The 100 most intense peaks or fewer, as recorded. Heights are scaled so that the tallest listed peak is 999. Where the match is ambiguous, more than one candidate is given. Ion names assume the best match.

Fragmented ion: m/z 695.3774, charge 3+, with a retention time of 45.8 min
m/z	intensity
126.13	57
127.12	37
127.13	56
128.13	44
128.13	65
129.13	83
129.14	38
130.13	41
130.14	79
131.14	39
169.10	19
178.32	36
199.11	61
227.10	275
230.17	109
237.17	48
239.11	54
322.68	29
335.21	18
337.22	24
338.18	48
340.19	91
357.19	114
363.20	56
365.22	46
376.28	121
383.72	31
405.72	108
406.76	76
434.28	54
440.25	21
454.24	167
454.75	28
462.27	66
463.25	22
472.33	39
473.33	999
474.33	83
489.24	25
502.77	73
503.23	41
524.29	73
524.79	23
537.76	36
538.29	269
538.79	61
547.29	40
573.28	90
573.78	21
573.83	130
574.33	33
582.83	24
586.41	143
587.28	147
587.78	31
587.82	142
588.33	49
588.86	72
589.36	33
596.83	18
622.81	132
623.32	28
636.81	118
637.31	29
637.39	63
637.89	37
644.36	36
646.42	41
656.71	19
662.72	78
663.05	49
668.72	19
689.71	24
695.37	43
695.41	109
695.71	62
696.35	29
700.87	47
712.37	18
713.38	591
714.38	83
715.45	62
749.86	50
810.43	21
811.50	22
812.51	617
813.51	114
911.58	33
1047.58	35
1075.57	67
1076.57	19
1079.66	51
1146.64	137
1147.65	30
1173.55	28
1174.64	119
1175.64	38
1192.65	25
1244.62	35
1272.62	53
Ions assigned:
y1 +K(tmt)	376.28
y2 +P	473.33
y2^2	237.17
y3 +I	586.41
y4 +E	715.45
y5 +P	812.51
y5^2	406.76
y6 +V	911.58
y8 +PA	1079.66
y9^2 +P	588.86
y10^2 +P	637.39
b3 +(tmt)-REE	644.36
b3^2	322.68
b6^2 +S(ph)PP	503.23
b8 +PA	1173.55
b8^2	587.28
b9 +V	1272.62
b9^2	636.81
b11^2 +PE	749.86
y11-NH3^2	712.37
b4-H3PO4	713.38
b4-H3PO4^2	357.19
b5-H3PO4	810.43
b5-H3PO4^2	405.72
b6-H3PO4^2	454.24
b7-H3PO4^2	502.77
b8-H3PO4	1075.57
b8-H3PO4^2	538.29
b9-H3PO4	1174.64
b9-H3PO4^2	587.82
b11-H3PO4^2	700.87
a9	1244.62
parent-H3PO4^3	662.72
parent-NH3^3	689.71
internal-PA	169.10
internal-PE-CO	199.11
internal-PE	227.10
internal-PEI	340.19
internal-PPPA	363.20
internal-PPAV	365.22
internal-PPPAV	462.27
tag ion	230.17
reporter	126.13
reporter	127.12
reporter	127.13
reporter	128.13
reporter	128.13
reporter	129.13
reporter	129.14
reporter	130.13
reporter	130.14
reporter	131.14
b6-H3PO4^2 isotope	454.75
y2 isotope	474.33
b8-H3PO4^2 isotope	538.79
b8^2 isotope	587.78
b9-H3PO4^2 isotope	588.33
y9^2 isotope	589.36
b9^2 isotope	637.31
y10^2 isotope	637.89
parent-H3PO4^3 isotope	663.05
b4-H3PO4 isotope	714.38
y5 isotope	813.51
b8-H3PO4 isotope	1076.57
b9-H3PO4 isotope	1175.64
Interpretation: (tmt)-REES(ph)PPPAVPEIPK(tmt)
Reliability: almost certain
Formula: C85[13C]8H153N20[15N]2O29P
Error: -0.8 ppm
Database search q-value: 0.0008
Organism: Mus musculus

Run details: Material from Mus musculus was analysed. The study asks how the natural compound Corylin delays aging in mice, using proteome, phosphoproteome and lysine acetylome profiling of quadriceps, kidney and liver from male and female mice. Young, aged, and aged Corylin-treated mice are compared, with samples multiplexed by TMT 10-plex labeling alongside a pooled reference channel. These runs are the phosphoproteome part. Experimental condition: strain: C57BL/6J; material: quadriceps muscle; extract: TiO2 phosphopeptide enrichment (acetyl-lysine flow-through); sex: female; mixed groups: young, aged, aged + Corylin, pooled reference. Enzymatic digestion was performed using trypsin. Spectrometer: Orbitrap Fusion Lumos.